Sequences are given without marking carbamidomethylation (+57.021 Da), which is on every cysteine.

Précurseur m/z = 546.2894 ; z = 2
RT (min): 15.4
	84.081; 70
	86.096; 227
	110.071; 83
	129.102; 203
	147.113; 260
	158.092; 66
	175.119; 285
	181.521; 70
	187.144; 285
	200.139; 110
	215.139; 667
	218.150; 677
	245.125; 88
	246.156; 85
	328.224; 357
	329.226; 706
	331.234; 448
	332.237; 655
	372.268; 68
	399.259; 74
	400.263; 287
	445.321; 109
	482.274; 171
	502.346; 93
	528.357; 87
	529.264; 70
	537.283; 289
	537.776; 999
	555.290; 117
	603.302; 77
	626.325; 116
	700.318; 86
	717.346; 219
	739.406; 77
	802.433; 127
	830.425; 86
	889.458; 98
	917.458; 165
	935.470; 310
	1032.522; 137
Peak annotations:
  86.096 imm L/I
  158.092 y1-NH3
  175.119 y1
  245.125 y2-NH3
  537.283 precursor-H2O++
  537.776 precursor-NH3++
  603.302 b6
  700.318 b7-NH3
  717.346 b7
  802.433 a8
  830.425 b8
  889.458 a9
  917.458 b9
  935.470 y9
Putative peptide: RGGGFQNISR - 99%
Modified residues: none
Formula: C45H74N18O14
Calculated mass: 1090.5632 Da
Error: +1.0 ppm
Intensity explained: 34%
Protein match: Rhoptry neck protein RON3 (RON3, S8EX30)
Position in protein: 1652-1661
Precursor neutral mass: 1090.564 Da

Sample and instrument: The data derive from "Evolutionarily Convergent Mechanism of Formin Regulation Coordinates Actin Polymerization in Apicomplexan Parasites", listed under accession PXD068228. The sample was taken from Toxoplasma gondii ME49. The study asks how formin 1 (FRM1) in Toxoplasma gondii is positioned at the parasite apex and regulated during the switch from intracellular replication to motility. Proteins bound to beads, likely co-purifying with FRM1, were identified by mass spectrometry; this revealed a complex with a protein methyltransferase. Experimental condition: strain: ME49; extract: in-gel tryptic digest. The peptides come from proteins digested with trypsin. Mass spectrometer used: Orbitrap Eclipse.